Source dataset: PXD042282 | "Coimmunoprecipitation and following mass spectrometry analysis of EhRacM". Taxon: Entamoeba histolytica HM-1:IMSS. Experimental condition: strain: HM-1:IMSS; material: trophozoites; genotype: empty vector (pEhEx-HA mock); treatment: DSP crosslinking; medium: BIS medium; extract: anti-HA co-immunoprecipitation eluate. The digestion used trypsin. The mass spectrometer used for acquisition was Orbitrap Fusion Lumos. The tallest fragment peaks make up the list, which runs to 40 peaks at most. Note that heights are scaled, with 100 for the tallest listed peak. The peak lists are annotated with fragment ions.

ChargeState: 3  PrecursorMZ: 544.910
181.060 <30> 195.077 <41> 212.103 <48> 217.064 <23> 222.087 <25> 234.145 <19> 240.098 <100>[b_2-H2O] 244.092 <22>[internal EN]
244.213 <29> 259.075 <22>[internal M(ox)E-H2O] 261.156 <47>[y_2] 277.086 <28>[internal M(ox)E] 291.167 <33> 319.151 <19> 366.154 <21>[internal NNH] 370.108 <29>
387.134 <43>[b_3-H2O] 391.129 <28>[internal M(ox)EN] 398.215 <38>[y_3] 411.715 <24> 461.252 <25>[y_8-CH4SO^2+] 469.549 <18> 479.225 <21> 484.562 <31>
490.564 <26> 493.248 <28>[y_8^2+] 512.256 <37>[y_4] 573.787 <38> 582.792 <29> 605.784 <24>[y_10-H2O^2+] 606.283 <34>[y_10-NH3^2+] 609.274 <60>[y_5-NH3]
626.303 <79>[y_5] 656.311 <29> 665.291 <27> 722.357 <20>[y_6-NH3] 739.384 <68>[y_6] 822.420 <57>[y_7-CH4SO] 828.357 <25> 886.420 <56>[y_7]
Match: EQM(ox)ENVM(ox)INNHNK (confidence 99%)
Modified residues: oxidation on M3 and oxidation on M7
Formula: C64H105N21O25S2
Monoisotopic mass: 1631.7032 Da
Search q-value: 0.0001
Organism: Entamoeba histolytica
Order not shown by the fragments: E1-N5, N12-K13